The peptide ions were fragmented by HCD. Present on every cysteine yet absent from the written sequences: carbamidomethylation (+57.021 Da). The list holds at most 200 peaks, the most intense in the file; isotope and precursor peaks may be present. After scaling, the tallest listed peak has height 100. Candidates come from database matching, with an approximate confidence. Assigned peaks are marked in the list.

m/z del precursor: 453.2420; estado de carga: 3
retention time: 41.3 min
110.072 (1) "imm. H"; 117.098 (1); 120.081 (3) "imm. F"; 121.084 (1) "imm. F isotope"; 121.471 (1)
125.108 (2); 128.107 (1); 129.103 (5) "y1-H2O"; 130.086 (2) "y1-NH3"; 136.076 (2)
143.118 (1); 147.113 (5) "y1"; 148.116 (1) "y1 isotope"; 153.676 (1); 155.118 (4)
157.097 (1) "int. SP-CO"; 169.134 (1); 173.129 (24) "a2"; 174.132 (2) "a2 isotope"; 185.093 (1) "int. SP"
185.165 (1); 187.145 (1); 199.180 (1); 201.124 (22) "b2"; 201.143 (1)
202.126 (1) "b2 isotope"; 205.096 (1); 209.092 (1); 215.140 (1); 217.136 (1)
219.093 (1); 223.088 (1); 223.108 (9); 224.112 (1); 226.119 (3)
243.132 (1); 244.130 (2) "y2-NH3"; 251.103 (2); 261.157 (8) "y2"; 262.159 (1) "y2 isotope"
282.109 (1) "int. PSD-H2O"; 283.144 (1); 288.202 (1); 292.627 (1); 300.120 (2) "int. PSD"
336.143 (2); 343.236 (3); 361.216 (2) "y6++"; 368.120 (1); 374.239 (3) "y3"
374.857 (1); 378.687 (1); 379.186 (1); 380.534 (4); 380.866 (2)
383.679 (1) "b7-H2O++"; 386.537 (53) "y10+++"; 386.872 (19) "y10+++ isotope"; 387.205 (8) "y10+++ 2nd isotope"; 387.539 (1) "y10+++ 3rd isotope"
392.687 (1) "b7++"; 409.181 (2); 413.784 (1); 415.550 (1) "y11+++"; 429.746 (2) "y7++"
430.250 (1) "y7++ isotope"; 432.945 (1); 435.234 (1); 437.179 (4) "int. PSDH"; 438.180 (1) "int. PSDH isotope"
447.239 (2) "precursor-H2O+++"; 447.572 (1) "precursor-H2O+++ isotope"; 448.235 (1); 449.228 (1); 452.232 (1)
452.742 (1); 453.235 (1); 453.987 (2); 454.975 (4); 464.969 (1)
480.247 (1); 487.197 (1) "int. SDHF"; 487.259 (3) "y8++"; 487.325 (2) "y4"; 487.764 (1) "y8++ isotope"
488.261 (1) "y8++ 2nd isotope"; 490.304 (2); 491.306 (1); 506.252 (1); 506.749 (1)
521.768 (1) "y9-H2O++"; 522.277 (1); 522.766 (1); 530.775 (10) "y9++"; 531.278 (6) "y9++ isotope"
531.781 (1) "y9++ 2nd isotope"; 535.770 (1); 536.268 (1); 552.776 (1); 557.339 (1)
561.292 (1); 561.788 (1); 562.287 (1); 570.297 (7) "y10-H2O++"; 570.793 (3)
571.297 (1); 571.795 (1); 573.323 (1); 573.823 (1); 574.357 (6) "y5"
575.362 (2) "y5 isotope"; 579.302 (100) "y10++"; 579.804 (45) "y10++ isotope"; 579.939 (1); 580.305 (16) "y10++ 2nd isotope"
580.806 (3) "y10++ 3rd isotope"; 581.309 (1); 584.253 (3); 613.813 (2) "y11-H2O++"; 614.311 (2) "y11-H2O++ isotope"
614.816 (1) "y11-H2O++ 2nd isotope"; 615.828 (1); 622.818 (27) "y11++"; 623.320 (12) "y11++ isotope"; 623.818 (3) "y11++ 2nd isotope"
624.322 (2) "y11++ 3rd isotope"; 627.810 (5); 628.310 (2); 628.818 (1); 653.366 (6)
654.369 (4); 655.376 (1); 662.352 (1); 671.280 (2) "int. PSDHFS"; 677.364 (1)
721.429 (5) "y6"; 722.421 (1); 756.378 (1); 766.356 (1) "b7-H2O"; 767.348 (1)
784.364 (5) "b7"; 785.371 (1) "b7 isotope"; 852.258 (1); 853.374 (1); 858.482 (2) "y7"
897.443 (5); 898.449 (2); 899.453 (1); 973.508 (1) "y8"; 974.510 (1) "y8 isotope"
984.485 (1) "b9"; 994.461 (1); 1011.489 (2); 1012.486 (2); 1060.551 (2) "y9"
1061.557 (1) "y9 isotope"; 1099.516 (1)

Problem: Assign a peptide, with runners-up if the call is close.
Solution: LSPSDHFSLINK (99%)